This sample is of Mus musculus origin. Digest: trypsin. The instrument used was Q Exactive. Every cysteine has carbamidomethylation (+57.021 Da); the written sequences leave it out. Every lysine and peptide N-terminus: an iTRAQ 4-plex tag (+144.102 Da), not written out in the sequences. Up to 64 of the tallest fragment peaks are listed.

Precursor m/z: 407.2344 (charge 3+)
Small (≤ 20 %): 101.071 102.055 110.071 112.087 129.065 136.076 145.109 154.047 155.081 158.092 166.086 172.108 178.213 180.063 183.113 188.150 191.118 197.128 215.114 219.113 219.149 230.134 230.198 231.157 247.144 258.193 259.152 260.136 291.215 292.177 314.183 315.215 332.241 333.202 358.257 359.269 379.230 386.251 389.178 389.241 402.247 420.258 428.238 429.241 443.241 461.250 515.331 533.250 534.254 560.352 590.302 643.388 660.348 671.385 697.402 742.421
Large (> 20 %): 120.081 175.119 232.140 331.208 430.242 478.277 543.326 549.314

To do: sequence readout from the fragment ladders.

Precursor neutral mass is 1218.681 Da (m/z 407.2344, charge state 3+).

y ladder as read from the C-terminus, with water plus a proton (19.018) as the base:
y1 175.119: +156.101 = R
y2 232.140: +57.021 = G
y3 331.208: +99.068 = V
y4 478.277: +147.069 = F
y5 549.314: +71.037 = A
Intact peptide (MH+) less the final y ion: 670.37 = residues left unassigned

b series, N-terminal residue first, counted from a proton (1.007):
b1 258.193: +257.186 = L/I with the terminal +144.10
b2 315.215: +57.022 = G
b3 430.242: +115.027 = D
b4 543.326: +113.084 = L/I
b5 671.385: +128.059 = Q
b6 742.421: +71.036 = A

Calculated mass 1218.684 Da; matched peptide IGDLQAFVGR. Caveat: nothing in these steps tells L from I.

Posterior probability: 99%
Peak labels: [(101.071, "immonium Q"), (112.087, "immonium R-NH3"), (120.081, "immonium F"), (145.109, "cleaved tag"), (158.092, "y1-NH3+"), (175.119, "y1+"), (191.118, "int AF-CO"), (215.114, "y2-NH3+"), (219.113, "int AF"), (219.149, "int FV-CO"), (230.198, "a1+"), (232.140, "y2+"), (247.144, "int FV"), (258.193, "b1+"), (314.183, "y3-NH3+"), (315.215, "b2+"), (331.208, "y3+"), (402.247, "a3+"), (430.242, "b3+"), (461.250, "y4-NH3+"), (478.277, "y4+"), (515.331, "a4+"), (543.326, "b4+"), (549.314, "y5+"), (643.388, "a5+"), (660.348, "y6-NH3+"), (671.385, "b5+"), (742.421, "b6+")]